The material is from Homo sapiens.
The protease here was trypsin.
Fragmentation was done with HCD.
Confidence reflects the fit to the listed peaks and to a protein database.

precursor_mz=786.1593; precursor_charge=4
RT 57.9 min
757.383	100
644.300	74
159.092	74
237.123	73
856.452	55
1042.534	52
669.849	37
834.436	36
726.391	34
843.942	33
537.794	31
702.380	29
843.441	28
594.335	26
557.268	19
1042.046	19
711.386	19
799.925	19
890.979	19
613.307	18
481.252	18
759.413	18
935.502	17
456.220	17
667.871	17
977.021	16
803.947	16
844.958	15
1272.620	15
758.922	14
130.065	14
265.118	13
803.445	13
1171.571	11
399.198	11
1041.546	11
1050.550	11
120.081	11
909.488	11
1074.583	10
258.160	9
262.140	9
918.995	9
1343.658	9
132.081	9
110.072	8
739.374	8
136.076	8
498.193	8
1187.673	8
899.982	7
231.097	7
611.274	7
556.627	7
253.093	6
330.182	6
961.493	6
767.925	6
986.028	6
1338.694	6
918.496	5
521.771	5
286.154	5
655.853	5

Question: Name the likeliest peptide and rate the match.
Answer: TYPAHQNRVSAIIFSLATEWVISTGHDK, probability 0.99

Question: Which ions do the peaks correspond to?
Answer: imm. H 110.072 | imm. F 120.081 | imm. Y 136.076 | imm. W 159.092 | TE internal 231.097 | a2 237.123 | HD internal 253.093 | y2 262.140 | b2 265.118 | y8(3+) 286.154 | y3 399.198 | y4 456.220 | y9(2+) 521.771 | y5 557.268 | b11(2+) 613.307 | y6 644.300 | b12(2+) 669.849 | b13(2+) 726.391 | y7-18 739.374 | y7 757.383 | b14(2+) 799.925 | b15-18(2+) 834.436 | b15(2+) 843.441 | b15(2+)+i 843.942 | y8 856.452 | b16-18(2+) 890.979 | b16(2+) 899.982 | b17(2+) 935.502 | b18-18(2+) 977.021 | b18(2+) 986.028 | b19-18(2+) 1041.546 | b19-18(2+)+i 1042.046 | y9 1042.534 | b19(2+) 1050.550 | y10 1171.571 | y11 1272.620 | b12 1338.694 | y12 1343.658

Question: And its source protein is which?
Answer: WD repeat and FYVE domain-containing protein 1 (WDFY1, Q8IWB7), residues 109 to 136.

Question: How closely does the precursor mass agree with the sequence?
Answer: Using the theoretical m/z of 786.1584, one obtains an error of +1.2 ppm.

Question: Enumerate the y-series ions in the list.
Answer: y2, y3, y4, y5, y6, y7, y8, y9, y10, y11 and y12.

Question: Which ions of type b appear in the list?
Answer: b2, b11, b12, b13, b14, b15, b16, b17, b18 and b19.